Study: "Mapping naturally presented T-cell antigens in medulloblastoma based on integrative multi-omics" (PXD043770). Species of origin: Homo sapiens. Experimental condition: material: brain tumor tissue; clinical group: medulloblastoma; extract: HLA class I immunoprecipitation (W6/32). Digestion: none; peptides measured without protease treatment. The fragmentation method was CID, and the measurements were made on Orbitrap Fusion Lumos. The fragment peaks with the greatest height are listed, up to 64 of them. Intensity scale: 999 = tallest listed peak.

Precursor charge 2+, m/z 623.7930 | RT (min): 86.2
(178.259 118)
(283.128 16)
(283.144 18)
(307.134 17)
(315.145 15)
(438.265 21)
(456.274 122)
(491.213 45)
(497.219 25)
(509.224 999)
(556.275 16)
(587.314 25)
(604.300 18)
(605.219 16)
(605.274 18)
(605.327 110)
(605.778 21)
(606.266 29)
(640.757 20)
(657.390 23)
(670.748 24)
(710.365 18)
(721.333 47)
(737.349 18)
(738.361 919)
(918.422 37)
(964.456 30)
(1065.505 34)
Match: FYWQLPETY (prob. 99%)
Elemental formula: C63H79N11O16
Calculated monoisotopic mass: 1245.5706 Da
Matched intensity: 77%
Backbone bonds with an ion: 4 of 8
Protein match: Basement membrane-specific heparan sulfate proteoglycan core protein (HSPG2, P98160)
Residues: 1395-1403
Neutral mass: 1245.571 Da
Residues the ladder does not order: F1-W3, Q4-L5, P6-E7
Explained peaks: 509.224 = y4, 738.361 = b5, 721.333 = b5-NH3, 491.213 = y4-H2O, 1065.505 = b8, 964.456 = b7, 497.219 = b3, 710.365 = a5, 283.144 = a2, 604.300 = y5-H2O, 283.128 = y2, 315.145 = internal-WQ